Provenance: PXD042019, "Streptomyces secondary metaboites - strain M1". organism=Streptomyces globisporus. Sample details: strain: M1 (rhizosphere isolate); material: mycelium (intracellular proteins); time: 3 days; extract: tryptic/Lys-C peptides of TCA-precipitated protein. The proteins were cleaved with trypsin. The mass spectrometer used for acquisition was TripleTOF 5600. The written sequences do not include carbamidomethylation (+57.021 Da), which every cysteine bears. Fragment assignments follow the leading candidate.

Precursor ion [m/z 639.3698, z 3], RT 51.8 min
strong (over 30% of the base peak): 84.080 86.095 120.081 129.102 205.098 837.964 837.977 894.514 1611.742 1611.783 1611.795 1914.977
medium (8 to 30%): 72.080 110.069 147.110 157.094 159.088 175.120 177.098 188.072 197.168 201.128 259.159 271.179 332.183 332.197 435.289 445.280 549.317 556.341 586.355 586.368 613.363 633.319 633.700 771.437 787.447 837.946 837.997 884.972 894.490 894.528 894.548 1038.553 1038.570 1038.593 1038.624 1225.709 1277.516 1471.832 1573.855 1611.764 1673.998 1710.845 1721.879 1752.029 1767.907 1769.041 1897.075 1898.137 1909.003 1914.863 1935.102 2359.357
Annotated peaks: 72.08 -> V immonium, 84.08 -> K-NH3 immonium, 86.10 -> L/I immonium, 129.10 -> y1-H2O, 147.11 -> y1, 201.13 -> y2-NH3, 332.20 -> y4, 445.28 -> y5, 633.70 -> parent-NH3+++, 787.45 -> y15++, 837.96 -> y16++, 894.51 -> y17++, 1471.83 -> b13, 1573.86 -> y15
Candidates, best first:
  KLTTDVQRPYAVVLGGAK - 0.90
PTMs: none | Formula: C86H146N24O25 | Share of listed intensity explained: 30% | Backbone bonds with an ion: 6 of 17 | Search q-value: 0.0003 | Protein: Phosphoglycerate kinase (pgk, A0ABN8V585) | Position in protein: 185-202 | Organism: Streptomyces globisporus